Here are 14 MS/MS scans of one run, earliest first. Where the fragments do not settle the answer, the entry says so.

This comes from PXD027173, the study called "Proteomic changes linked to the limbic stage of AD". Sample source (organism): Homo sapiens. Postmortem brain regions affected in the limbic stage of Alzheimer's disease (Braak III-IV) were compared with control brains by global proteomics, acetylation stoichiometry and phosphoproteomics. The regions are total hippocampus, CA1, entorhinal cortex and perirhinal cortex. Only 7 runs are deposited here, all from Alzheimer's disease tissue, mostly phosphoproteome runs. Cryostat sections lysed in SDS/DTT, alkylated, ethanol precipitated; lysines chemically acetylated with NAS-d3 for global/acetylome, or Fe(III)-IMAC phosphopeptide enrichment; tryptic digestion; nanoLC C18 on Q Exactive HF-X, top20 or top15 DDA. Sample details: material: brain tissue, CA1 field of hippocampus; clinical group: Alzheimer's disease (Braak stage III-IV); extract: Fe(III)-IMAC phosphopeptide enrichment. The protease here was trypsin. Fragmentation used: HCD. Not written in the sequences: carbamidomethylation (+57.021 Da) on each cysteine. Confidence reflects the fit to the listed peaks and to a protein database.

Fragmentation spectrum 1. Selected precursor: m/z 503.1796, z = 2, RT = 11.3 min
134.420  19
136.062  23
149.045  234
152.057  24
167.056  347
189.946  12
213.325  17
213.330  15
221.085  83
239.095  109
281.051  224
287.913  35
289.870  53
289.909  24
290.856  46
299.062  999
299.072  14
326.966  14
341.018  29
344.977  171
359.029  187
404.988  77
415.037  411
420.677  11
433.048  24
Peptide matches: none found
Measured neutral mass: 1004.345 Da

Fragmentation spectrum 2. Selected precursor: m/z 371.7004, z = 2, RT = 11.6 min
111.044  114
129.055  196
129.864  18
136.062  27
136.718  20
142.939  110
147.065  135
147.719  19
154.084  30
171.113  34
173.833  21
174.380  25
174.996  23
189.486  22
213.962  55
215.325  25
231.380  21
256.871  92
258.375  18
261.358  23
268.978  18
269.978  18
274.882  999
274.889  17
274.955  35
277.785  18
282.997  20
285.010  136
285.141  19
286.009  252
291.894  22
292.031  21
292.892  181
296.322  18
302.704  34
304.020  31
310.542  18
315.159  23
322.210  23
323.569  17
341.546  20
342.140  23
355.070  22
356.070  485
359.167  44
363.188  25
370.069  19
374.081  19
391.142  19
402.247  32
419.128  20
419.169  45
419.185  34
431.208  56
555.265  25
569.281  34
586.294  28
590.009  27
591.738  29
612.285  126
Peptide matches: unknown
Measured neutral mass: 741.386 Da

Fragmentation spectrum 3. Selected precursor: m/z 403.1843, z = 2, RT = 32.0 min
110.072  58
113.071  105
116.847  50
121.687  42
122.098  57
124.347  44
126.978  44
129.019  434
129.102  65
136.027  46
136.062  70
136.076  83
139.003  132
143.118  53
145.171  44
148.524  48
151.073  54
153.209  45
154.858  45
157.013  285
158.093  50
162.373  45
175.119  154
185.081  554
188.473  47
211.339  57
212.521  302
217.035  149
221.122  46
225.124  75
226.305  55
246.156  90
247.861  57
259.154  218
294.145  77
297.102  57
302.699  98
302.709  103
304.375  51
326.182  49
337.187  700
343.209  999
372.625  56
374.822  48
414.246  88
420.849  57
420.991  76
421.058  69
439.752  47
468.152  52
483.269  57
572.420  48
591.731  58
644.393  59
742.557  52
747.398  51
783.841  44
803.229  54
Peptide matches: no peptide assigned
Measured neutral mass: 804.354 Da

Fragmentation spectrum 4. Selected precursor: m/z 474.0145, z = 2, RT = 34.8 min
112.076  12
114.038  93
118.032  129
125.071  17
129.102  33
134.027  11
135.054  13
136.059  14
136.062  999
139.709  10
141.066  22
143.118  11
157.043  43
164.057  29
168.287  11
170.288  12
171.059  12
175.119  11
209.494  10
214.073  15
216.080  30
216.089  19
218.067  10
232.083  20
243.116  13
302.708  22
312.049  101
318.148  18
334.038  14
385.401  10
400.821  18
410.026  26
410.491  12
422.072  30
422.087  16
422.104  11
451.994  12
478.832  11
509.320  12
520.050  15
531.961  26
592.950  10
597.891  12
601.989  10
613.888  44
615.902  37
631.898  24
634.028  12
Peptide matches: no confident match
Measured neutral mass: 946.014 Da

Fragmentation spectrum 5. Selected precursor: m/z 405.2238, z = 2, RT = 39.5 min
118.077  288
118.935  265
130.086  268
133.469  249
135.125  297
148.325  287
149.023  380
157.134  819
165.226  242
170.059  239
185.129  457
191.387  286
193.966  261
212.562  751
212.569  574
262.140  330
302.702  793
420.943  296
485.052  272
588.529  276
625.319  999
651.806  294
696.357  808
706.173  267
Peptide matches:
1. LASYLDK	60%
Measured neutral mass: 808.433 Da
Assignments:
y(2) 262.140
y(5) 625.319
y(6) 696.357
b(2) 185.129
y(1)-NH3 130.086
a(2) 157.134

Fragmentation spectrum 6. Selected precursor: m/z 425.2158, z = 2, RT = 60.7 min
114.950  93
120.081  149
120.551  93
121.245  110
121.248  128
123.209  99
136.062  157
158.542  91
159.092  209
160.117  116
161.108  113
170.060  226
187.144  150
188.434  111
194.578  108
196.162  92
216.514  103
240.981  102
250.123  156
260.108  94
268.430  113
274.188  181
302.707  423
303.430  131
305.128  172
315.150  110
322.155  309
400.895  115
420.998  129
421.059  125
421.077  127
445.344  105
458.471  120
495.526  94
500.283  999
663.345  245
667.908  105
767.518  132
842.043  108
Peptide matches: no peptide assigned
Measured neutral mass: 848.417 Da

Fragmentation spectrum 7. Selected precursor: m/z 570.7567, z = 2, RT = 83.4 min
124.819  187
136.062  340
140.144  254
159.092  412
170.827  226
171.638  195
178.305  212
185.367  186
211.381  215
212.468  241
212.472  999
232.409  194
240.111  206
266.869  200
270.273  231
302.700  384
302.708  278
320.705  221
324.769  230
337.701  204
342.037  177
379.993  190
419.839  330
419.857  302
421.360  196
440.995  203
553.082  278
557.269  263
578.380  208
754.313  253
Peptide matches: no confident match
Measured neutral mass: 1139.499 Da

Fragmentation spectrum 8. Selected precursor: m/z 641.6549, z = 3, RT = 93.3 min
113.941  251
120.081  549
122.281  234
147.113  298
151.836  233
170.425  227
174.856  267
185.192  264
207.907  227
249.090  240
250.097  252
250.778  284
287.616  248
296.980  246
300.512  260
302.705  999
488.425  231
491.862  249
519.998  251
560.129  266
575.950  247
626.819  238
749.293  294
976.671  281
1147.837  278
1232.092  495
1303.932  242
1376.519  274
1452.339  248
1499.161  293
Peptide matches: no confident match
Measured neutral mass: 1921.943 Da

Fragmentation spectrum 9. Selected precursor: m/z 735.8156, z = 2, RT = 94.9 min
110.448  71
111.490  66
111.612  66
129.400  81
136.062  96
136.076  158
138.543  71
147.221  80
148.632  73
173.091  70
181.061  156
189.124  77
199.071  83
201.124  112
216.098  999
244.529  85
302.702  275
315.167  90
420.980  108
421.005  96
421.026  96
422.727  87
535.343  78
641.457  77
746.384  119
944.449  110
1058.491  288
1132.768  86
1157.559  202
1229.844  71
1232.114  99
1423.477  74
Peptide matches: no reliable match
Measured neutral mass: 1469.617 Da

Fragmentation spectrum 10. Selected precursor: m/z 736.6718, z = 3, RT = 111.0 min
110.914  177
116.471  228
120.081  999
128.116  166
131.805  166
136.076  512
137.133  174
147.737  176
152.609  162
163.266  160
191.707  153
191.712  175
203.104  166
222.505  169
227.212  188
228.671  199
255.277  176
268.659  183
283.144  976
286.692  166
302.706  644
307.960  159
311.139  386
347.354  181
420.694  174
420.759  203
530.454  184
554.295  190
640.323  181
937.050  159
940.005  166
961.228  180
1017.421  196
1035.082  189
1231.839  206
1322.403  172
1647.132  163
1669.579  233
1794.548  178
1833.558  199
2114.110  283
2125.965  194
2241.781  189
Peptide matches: none found
Measured neutral mass: 2206.994 Da

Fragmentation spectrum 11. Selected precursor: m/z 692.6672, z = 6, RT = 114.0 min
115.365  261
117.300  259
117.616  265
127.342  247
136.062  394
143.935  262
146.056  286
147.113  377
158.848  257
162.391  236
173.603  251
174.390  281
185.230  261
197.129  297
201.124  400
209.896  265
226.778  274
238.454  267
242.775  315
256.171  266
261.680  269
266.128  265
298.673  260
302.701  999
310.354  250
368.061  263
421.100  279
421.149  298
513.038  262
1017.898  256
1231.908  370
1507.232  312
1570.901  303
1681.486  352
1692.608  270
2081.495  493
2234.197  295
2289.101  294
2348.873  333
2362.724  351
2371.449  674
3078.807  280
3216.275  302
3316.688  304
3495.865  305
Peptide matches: unknown
Measured neutral mass: 4149.960 Da

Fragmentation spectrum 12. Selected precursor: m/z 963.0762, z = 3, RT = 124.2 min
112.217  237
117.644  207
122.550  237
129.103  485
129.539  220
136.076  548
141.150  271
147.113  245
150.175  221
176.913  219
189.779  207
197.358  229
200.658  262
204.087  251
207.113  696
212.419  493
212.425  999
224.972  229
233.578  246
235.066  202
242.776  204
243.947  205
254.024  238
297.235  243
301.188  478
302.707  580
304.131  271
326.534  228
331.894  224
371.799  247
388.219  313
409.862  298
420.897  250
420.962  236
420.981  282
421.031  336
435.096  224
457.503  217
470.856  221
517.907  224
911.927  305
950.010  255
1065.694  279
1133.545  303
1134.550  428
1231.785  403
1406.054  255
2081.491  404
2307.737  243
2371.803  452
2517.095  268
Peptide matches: none found
Measured neutral mass: 2886.207 Da

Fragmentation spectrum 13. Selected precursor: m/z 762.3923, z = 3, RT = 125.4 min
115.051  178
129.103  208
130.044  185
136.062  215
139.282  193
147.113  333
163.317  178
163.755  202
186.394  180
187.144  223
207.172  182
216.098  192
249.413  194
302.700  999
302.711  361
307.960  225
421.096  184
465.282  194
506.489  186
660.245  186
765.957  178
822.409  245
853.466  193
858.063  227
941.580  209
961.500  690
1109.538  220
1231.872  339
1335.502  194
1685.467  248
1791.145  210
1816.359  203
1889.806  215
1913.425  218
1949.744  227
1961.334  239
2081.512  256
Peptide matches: no confident match
Measured neutral mass: 2284.155 Da

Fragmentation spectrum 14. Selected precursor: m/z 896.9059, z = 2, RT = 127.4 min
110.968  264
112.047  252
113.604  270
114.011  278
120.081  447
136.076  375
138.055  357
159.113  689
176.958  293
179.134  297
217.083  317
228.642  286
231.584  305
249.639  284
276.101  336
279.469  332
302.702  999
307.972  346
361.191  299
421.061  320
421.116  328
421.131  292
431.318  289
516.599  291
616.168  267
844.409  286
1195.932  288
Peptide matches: no reliable match
Measured neutral mass: 1791.797 Da